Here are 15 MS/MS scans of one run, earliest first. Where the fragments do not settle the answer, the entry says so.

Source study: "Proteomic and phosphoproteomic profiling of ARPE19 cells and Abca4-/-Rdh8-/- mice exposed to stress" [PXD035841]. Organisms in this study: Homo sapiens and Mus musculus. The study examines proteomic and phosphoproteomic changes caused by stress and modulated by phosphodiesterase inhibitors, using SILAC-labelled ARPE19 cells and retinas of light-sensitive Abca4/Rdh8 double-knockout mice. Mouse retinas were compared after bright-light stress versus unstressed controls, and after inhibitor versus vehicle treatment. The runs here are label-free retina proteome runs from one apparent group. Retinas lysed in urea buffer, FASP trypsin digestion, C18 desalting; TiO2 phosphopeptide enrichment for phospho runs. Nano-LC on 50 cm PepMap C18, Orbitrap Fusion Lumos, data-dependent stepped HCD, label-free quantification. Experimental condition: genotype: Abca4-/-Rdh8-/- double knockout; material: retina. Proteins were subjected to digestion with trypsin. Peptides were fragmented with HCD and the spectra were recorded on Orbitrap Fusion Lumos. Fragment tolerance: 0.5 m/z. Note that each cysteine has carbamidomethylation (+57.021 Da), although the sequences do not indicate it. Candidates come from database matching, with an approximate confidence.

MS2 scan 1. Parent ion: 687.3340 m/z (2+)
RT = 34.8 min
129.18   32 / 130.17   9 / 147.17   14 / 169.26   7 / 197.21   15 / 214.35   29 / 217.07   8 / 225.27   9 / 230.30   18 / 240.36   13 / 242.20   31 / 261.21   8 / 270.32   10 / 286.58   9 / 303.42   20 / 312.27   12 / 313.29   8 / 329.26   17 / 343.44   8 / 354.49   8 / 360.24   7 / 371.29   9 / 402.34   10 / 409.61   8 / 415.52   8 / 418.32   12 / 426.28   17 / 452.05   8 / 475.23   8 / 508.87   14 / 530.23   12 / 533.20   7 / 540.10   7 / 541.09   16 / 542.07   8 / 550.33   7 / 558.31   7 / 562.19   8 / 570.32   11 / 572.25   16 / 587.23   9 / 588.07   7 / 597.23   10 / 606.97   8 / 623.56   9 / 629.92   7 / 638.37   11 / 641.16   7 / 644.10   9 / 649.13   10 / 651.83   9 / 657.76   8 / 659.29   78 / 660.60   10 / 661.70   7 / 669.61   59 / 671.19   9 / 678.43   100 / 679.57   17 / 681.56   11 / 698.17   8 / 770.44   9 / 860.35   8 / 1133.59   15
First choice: QLSEEQPSGN(deam)GVK (confidence 98%)
Explained intensity: 42%
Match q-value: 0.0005
Order not shown by the fragments: N10-V12
Peak assignments: [(129.18, "y1-H2O"), (147.17, "y1"), (214.35, "a2"), (225.27, "b2-NH3"), (242.20, "b2"), (312.27, "b3-NH3"), (329.26, "b3"), (418.32, "y4"), (475.23, "y5"), (562.19, "y6"), (570.32, "b5-NH3"), (587.23, "b5"), (623.56, "y12++"), (659.29, "y7"), (678.43, "prec-H2O++"), (770.44, "y8-NH3")]

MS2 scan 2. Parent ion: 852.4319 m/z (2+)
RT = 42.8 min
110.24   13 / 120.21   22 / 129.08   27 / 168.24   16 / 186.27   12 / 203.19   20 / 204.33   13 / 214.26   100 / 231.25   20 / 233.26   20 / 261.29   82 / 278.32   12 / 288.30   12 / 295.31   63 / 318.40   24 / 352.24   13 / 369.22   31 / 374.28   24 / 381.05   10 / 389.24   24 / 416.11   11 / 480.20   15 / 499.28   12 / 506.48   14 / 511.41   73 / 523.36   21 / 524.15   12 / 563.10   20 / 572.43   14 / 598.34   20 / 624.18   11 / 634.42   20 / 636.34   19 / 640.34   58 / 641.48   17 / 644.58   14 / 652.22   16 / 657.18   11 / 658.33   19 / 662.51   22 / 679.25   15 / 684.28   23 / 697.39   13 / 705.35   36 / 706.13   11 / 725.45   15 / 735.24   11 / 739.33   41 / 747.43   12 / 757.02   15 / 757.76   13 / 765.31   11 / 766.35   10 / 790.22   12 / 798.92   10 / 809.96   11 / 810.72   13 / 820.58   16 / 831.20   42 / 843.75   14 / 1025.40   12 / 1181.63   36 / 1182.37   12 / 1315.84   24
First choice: FM(ox)GK(carb)GVSQAVEHINK (confidence 90%)
Explained intensity: 43%
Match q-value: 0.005
Order not shown by the fragments: F1-M2, G5-V6, S7-Q8, N14-K15
Peak assignments: [(110.24, "imm(H)"), (129.08, "y1-H2O"), (261.29, "y2"), (295.31, "b2"), (352.24, "b3"), (374.28, "y3"), (511.41, "y4"), (523.36, "b4"), (563.10, "y10++ or b5-NH3"), (640.34, "y5"), (641.48, "y5 isotope"), (662.51, "b6-NH3"), (679.25, "b6"), (705.35, "y13++"), (739.33, "y6"), (810.72, "y7"), (843.75, "prec-H2O++"), (1025.40, "y9"), (1181.63, "y11")]

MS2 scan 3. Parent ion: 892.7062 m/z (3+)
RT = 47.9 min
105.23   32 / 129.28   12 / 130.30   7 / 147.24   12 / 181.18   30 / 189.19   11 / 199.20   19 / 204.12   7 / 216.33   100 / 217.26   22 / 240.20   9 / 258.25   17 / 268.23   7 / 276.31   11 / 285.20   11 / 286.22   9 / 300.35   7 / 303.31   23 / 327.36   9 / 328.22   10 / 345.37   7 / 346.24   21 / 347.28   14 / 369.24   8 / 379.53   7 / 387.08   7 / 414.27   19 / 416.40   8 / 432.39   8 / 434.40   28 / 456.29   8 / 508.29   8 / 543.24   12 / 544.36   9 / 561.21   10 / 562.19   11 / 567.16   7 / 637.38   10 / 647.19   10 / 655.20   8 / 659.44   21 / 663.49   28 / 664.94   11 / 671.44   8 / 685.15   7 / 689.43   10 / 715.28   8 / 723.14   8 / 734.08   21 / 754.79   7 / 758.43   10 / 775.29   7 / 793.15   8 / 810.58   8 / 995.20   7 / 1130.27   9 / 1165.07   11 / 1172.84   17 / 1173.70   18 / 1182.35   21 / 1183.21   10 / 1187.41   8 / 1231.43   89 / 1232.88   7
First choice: SQSEEQSEASS(ph)EHLEQFTQSAEK (confidence 50%) or SQSEEQS(ph)EASSEHLEQFTQSAEK (confidence 25%) or SQSEEQSEAS(ph)SEHLEQFTQSAEK (confidence 20%)
Organism: Mus musculus
Peak assignments, taking the likeliest candidate: [(129.28, "y1-H2O"), (147.24, "y1"), (199.20, "b2-NH3"), (216.33, "b2"), (258.25, "y2-H2O"), (276.31, "y2"), (285.20, "b3-H2O"), (303.31, "b3"), (345.37, "b6++"), (347.28, "y3"), (414.27, "b4-H2O"), (416.40, "y4-H2O"), (432.39, "b4"), (434.40, "y4"), (561.21, "b5"), (567.16, "b11-H3PO4++"), (659.44, "y11++"), (663.49, "y6"), (671.44, "b6-H2O or b12-H2O++"), (689.43, "b6"), (758.43, "b7-H2O"), (810.58, "y7"), (1182.35, "y21-H3PO4++"), (1231.43, "y21++")]

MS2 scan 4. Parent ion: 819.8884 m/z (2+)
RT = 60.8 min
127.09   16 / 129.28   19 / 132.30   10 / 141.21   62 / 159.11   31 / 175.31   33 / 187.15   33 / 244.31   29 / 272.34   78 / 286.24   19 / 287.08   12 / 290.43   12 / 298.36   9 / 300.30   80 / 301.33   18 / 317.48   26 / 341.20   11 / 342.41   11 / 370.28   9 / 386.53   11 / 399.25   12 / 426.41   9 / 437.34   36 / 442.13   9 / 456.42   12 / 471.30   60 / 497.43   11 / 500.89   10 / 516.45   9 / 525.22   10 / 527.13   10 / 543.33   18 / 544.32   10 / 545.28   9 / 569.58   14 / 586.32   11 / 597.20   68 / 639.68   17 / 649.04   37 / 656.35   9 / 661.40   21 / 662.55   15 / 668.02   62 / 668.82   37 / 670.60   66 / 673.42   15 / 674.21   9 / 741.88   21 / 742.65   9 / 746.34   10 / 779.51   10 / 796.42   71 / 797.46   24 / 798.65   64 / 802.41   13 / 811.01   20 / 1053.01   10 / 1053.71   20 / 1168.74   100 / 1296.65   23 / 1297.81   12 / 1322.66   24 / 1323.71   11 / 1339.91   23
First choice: LWK(carb)DSGIQACFDR (confidence 85%) or (carb)-LWKDSGIQACFDR (confidence 5%)
Explained intensity: 51%
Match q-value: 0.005
Organism: Mus musculus
Order not shown by the fragments: L1-W2, G6-I7, Q8-A9
Peak assignments, taking the likeliest candidate: [(159.11, "imm(W)"), (175.31, "y1"), (272.34, "a2"), (290.43, "y2"), (300.30, "b2"), (437.34, "y3"), (471.30, "b3"), (569.58, "b4-NH3"), (586.32, "b4"), (597.20, "y4"), (656.35, "b5-NH3"), (670.60, "y11++"), (673.42, "b5"), (779.51, "y6-NH3"), (796.42, "y6"), (797.46, "y6 isotope"), (811.01, "prec-H2O++"), (1053.71, "y9"), (1168.74, "y10"), (1322.66, "y11-NH3"), (1323.71, "y11-NH3 isotope"), (1339.91, "y11")]

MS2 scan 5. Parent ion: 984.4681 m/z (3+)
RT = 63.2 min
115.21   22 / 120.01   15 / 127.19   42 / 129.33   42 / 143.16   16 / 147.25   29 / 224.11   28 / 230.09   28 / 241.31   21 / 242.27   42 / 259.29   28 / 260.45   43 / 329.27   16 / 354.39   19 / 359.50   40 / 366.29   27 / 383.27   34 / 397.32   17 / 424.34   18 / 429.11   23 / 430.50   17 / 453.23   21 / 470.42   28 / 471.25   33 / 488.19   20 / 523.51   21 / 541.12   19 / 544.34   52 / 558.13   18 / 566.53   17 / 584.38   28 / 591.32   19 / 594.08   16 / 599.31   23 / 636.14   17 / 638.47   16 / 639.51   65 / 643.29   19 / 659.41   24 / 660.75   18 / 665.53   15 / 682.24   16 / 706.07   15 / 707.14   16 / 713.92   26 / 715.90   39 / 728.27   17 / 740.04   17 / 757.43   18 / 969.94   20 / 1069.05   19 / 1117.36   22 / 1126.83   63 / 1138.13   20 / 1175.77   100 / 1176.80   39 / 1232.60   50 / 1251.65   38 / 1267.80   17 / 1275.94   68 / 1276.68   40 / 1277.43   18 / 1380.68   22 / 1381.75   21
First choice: EEVTMQGMPQEPVNIEDGDNYSKVIK isolated at M+1 (confidence 80%)
Peak assignments: [(129.33, "y1-H2O"), (147.25, "y1"), (241.31, "b2-H2O"), (242.27, "y2-H2O"), (259.29, "b2"), (260.45, "y2"), (359.50, "y3"), (470.42, "y4-NH3"), (757.43, "b7-H2O"), (1117.36, "y20++"), (1232.60, "b22++"), (1267.80, "y11"), (1380.68, "y12"), (1381.75, "y12 isotope")]

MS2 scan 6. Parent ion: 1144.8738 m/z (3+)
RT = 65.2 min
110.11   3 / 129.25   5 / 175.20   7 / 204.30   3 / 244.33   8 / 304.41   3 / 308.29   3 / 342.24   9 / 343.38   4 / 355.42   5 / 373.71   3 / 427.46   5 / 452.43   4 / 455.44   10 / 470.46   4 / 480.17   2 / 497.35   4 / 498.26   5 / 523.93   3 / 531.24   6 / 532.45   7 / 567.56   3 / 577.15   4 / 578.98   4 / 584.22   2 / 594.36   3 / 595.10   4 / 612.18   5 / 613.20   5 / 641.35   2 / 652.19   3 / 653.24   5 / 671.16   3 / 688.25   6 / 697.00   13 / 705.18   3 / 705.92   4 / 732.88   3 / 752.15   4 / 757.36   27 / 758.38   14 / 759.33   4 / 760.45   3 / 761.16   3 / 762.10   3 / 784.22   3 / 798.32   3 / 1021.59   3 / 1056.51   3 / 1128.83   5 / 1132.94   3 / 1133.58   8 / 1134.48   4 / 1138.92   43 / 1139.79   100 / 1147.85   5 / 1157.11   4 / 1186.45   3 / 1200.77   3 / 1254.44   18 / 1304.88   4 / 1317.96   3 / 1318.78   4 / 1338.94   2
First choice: EGSSHNWQHITDQIGMFCFTGLKPEQVER isolated at M+1 (confidence 50%) or EGSSHNWQHITDQIGMFCFTGLKPEQ(deam)VER (confidence 20%) or EGSSHNWQHITDQ(deam)IGMFCFTGLKPEQVER (confidence 5%)
Peak assignments, taking the likeliest candidate: [(110.11, "imm(H)"), (175.20, "y1"), (480.17, "b5-H2O"), (498.26, "b5"), (531.24, "y4"), (584.22, "a6"), (612.18, "b6"), (697.00, "b12++"), (757.36, "y6"), (758.38, "y6 isotope"), (798.32, "b7")]

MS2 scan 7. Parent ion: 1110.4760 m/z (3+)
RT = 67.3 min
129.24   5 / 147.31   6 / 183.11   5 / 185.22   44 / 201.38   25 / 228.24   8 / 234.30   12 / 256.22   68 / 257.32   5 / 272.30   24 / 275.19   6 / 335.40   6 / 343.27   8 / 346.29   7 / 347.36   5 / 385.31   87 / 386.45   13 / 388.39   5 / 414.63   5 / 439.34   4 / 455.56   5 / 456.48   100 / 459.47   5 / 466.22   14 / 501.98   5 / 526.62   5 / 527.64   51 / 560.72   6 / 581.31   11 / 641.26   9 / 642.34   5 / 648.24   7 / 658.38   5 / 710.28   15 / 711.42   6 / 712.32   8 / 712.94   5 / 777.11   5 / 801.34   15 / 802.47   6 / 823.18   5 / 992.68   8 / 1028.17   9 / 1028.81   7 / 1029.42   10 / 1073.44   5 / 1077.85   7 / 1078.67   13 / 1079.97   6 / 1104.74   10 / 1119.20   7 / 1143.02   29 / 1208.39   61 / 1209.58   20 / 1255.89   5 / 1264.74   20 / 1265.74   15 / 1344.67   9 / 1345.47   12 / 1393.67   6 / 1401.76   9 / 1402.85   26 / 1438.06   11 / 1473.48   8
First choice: (carb)-AAAEAANCIMEVSCGQAESSEKPNAEDMTSK (confidence 35%)
Peak assignments: [(147.31, "y1"), (234.30, "y2"), (335.40, "y3"), (466.22, "y4"), (560.72, "y10++"), (581.31, "y5"), (710.28, "y6"), (711.42, "y6 isotope"), (712.32, "y13++"), (777.11, "y14++"), (1028.81, "y19++"), (1029.42, "b10-NH3"), (1104.74, "prec-H2O+++"), (1208.39, "y22++"), (1264.74, "y23++"), (1344.67, "y24++ or b13-NH3"), (1401.76, "y25++")]

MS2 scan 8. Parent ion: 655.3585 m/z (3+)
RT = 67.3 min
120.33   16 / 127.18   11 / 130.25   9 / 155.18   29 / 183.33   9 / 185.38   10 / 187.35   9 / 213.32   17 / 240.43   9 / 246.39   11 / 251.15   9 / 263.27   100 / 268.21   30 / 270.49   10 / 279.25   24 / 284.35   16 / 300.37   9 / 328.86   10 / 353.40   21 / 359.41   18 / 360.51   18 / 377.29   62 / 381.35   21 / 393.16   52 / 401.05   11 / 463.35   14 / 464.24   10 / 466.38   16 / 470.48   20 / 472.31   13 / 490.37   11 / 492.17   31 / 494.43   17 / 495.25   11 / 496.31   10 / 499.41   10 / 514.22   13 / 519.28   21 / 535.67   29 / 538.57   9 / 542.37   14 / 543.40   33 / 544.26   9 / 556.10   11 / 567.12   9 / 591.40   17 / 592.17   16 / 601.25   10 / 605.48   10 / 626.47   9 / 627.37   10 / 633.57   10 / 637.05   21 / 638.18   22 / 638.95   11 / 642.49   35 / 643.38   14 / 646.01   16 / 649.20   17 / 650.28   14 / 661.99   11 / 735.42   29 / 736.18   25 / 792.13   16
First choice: GPLLIWTISGPDSGVSVHK isolated at M+1 (confidence 99%)
Explained intensity: 24%
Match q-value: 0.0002
Organism: Mus musculus
Order not shown by the fragments: G1-P2, T7-S9, P11-S13, G14-V15, S16-V17, H18-K19
Peak assignments: [(127.18, "a2"), (155.18, "b2"), (268.21, "b3"), (284.35, "y2"), (381.35, "b4"), (463.35, "y9++"), (470.48, "y4"), (492.17, "y10++"), (494.43, "b5"), (626.47, "y6"), (642.49, "y13++"), (735.42, "y14++"), (792.13, "y15++")]

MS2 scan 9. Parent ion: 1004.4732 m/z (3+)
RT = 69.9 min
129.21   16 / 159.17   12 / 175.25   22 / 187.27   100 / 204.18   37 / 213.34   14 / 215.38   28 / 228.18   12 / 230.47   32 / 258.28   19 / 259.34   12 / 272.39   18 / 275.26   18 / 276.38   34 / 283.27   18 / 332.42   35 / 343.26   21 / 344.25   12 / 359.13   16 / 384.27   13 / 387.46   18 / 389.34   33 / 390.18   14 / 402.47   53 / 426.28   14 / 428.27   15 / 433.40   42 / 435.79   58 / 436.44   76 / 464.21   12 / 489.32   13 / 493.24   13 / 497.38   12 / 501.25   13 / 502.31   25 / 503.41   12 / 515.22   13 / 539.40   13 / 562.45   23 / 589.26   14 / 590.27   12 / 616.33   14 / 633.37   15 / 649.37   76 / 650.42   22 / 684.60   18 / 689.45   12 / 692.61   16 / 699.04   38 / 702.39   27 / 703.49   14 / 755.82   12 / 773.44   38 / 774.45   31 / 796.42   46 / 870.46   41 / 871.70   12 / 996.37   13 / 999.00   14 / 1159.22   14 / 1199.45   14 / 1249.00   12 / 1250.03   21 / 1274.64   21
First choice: EEMQDAHVILNDITQECN(deam)PPSSLITR (confidence 60%) or EEMQDAHVILN(deam)DITQECNPPSSLITR (confidence 10%) or EEMQ(deam)DAHVILNDITQECNPPSSLITR (confidence 10%)
Organism: Mus musculus
Peak assignments, taking the likeliest candidate: [(175.25, "y1"), (258.28, "y2-H2O"), (276.38, "y2"), (387.46, "y7++"), (389.34, "y3"), (435.79, "y8++"), (501.25, "b4-NH3"), (502.31, "y4"), (589.26, "y5"), (633.37, "b5"), (773.44, "y7"), (796.42, "b14-H2O++"), (870.46, "y8"), (1274.64, "y11")]

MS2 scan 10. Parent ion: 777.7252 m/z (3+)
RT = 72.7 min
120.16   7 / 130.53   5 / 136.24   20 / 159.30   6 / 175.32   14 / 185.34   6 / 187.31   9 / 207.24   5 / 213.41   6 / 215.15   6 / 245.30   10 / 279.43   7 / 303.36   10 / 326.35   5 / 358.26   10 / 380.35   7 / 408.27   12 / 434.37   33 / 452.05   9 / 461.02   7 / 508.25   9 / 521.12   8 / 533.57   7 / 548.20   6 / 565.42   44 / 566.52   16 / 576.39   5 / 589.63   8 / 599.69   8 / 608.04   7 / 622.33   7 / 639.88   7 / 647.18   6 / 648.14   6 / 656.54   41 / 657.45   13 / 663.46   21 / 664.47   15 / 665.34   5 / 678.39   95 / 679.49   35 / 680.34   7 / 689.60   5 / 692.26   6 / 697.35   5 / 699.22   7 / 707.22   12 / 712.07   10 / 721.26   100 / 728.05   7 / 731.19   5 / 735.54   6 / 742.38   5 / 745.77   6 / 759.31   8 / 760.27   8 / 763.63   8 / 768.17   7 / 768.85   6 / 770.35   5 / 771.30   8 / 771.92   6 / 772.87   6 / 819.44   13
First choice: IPIHNEDITYDELVLMMQR isolated at M+1 (confidence 90%)
Explained intensity: 53%
Order not shown by the fragments: I1-D7, I8-D11, L13-V14
Peak assignments: [(136.24, "imm(Y)"), (175.32, "y1"), (303.36, "y2"), (434.37, "y3"), (565.42, "y4"), (566.52, "y4 isotope"), (656.54, "b11++"), (678.39, "y5"), (679.49, "y5 isotope"), (712.07, "b12-H2O++"), (721.26, "b12++"), (819.44, "b7")]

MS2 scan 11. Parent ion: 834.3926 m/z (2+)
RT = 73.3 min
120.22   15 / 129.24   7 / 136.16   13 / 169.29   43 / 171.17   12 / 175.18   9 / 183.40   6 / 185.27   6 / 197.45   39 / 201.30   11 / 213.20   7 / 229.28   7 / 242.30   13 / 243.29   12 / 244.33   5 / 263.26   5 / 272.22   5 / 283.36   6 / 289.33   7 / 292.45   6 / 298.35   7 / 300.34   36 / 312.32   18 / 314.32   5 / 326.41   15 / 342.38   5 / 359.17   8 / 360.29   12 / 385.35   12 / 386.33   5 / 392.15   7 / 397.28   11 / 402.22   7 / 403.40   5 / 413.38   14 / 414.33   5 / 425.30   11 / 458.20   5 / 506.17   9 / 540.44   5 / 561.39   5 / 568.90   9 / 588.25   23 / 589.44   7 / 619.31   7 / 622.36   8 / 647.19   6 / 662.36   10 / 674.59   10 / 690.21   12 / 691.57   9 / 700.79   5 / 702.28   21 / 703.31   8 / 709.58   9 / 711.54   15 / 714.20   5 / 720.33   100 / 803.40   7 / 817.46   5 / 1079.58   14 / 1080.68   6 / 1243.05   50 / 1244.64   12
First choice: IDPVYFDDNWLNR isolated at M+1 (confidence 30%) or IDPVYFDDN(deam)WLNR (confidence 5%)
Peak assignments, taking the likeliest candidate: [(120.22, "imm(F)"), (136.16, "imm(Y)"), (175.18, "y1"), (201.30, "a2"), (229.28, "b2"), (272.22, "y2-NH3"), (289.33, "y2"), (298.35, "a3"), (326.41, "b3"), (385.35, "y3-NH3"), (397.28, "a4"), (402.22, "y3"), (425.30, "b4"), (540.44, "y8++"), (588.25, "y4 or b5"), (662.36, "y10-H2O++"), (702.28, "y5"), (703.31, "y5 isotope"), (720.33, "y11++"), (817.46, "y6"), (1079.58, "y8 or b9"), (1243.05, "y9")]

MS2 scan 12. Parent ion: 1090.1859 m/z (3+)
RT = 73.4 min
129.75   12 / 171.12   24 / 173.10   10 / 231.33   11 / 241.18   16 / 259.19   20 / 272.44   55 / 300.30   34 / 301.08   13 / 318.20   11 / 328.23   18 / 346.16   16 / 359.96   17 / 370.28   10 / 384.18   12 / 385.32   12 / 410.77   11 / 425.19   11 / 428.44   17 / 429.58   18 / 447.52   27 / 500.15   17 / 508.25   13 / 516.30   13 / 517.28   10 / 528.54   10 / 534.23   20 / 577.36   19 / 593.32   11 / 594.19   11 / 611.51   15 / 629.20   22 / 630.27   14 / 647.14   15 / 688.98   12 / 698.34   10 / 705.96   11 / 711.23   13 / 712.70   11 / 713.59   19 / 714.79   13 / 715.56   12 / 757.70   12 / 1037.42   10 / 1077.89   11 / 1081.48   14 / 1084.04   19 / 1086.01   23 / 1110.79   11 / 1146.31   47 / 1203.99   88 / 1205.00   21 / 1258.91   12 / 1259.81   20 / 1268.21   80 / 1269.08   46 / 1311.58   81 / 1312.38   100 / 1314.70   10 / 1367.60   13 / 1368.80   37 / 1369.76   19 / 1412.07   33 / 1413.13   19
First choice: no confident match

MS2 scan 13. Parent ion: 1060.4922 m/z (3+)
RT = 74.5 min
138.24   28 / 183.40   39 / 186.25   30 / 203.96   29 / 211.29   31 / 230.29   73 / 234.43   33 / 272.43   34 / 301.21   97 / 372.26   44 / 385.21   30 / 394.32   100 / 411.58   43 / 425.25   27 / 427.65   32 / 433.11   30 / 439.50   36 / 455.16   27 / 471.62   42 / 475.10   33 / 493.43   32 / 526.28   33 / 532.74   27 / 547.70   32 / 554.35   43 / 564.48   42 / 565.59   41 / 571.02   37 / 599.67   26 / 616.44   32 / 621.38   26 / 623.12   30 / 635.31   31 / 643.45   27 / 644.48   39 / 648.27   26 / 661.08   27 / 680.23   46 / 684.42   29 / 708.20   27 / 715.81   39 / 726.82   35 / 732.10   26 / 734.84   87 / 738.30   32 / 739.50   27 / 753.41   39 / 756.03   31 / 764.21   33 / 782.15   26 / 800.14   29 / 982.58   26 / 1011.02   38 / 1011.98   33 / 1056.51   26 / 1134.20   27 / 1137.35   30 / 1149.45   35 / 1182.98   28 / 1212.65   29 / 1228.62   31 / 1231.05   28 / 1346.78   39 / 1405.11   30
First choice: DNAAVDGISLHLQDTCPLLYSTDDAVCSK isolated at M+1 (confidence 45%) or DNAAVDGISLHLQ(deam)DTCPLLYSTDDAVCSK (confidence 35%)
Peak assignments, taking the likeliest candidate: [(230.29, "b2"), (234.43, "y2"), (301.21, "b3"), (372.26, "b4"), (394.32, "y3"), (493.43, "y4"), (547.70, "b11++"), (564.48, "y5"), (643.45, "b7"), (982.58, "y9")]

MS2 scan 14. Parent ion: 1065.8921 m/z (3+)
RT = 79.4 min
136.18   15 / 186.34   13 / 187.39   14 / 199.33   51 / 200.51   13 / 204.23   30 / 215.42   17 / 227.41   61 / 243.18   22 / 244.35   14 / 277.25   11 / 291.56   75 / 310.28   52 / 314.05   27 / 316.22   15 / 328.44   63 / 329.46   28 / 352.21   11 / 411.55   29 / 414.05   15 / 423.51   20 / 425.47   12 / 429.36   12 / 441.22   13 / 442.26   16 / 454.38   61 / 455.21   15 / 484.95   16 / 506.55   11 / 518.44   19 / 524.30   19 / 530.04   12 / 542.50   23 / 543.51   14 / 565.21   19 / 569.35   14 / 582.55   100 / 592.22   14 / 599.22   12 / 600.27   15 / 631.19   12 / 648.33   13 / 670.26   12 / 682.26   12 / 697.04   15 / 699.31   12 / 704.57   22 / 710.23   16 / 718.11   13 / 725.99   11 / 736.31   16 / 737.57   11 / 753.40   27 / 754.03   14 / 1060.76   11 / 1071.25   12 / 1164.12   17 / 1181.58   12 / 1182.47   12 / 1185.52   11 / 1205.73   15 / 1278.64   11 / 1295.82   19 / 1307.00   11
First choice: IITITGTQDQIQNAQYLLQNSVK(carb)QYSGK (confidence 85%)
Explained intensity: 49%
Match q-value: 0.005
Order not shown by the fragments: I4-T5, G6-Y16, Q19-V22, G27-K28
Peak assignments: [(136.18, "imm(Y)"), (186.34, "y2-H2O"), (199.33, "a2"), (204.23, "y2"), (227.41, "b2"), (291.56, "y3"), (310.28, "b3-H2O"), (328.44, "b3"), (423.51, "b4-H2O"), (454.38, "y4"), (455.21, "y4 isotope"), (542.50, "b5"), (582.55, "y5"), (704.57, "y12++"), (753.40, "y6"), (1181.58, "y10"), (1295.82, "b12-NH3")]

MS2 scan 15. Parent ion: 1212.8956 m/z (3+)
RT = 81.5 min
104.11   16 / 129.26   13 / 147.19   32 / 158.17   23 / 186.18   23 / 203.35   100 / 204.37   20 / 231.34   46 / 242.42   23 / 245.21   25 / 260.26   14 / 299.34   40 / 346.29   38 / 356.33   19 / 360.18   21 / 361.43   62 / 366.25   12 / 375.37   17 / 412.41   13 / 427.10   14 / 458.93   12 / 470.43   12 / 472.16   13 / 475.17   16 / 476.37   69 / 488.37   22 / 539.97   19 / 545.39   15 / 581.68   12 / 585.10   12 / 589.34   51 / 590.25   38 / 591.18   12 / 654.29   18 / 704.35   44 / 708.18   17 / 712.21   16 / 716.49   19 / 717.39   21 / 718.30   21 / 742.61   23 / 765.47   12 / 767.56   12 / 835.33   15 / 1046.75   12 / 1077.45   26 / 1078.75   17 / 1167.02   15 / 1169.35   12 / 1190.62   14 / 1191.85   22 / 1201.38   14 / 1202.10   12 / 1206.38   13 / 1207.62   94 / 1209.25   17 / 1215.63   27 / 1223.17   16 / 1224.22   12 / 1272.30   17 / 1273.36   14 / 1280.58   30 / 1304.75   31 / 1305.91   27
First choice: MVDEDQDEEEEKDSILGQLQNLQNMDLDTIK isolated at M+1 (confidence 50%) or MVDEDQDEEEEKDSILGQ(deam)LQNLQNMDLDTIK (confidence 20%) or MVDEDQDEEEEKDSILGQLQ(deam)NLQNMDLDTIK (confidence 10%) or MVDEDQDEEEEKDSILGQLQN(deam)LQNMDLDTIK (confidence 5%)
Organism: Mus musculus
Peak assignments, taking the likeliest candidate: [(104.11, "imm(M)"), (129.26, "y1-H2O"), (147.19, "y1"), (203.35, "a2"), (231.34, "b2"), (260.26, "y2"), (346.29, "b3"), (361.43, "y3"), (475.17, "b4"), (476.37, "y4"), (589.34, "y5"), (704.35, "y6"), (718.30, "b6"), (835.33, "y7"), (1077.45, "y9"), (1190.62, "y10"), (1304.75, "y11"), (1305.91, "y11 isotope")]